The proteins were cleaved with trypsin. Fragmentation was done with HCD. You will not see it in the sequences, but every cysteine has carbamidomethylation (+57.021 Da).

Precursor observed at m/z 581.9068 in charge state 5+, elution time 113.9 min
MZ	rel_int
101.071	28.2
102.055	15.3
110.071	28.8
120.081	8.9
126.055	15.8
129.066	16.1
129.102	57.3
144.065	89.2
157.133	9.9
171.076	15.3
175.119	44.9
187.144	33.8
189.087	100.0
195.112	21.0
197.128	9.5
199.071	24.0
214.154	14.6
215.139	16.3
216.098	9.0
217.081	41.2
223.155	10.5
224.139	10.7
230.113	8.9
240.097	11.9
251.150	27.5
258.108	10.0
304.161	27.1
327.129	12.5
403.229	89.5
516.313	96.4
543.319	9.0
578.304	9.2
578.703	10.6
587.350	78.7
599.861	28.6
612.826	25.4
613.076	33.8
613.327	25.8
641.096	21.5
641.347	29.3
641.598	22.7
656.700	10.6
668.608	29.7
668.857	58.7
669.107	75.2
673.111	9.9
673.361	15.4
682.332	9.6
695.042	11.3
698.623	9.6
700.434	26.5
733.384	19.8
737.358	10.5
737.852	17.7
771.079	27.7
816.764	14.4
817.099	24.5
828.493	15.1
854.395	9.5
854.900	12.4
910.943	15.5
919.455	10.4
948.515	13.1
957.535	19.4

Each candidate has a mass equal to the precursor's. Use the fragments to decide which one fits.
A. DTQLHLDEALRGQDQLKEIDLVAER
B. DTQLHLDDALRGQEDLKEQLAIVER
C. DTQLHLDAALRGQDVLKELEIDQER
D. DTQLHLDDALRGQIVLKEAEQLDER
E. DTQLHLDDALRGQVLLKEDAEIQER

Answer: B (DTQLHLDDALRGQEDLKEQLAIVER). The counts of b and y ions that match are 8 for A, 18 for B, 7 for C, 8 for D and 8 for E.

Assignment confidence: very strong
Peaks accounted for: 101.071 imm. Q; 102.055 imm. E; 110.071 imm. H; 175.119 y1; 189.087 a2; 199.071 b2-H2O; 217.081 b2; 223.155 internal-LH-CO; 230.113 internal-TQ; 240.097 internal-QE-H2O; 251.150 internal-LH; 258.108 internal-QE; 304.161 y2; 327.129 b3-H2O; 403.229 y3; 516.313 y4; 543.319 y9 2+; 578.304 p-H2O 5+; 587.350 y5; 599.861 y10 2+; 656.700 y17 3+; 695.042 y18 3+; 700.434 y6; 733.384 y19 3+; 771.079 y20 3+; 816.764 y21 3+; 817.099 y21 3+ isotope; 828.493 y7; 854.395 b15 2+; 854.900 b15 2+ isotope; 910.943 b16 2+; 957.535 y8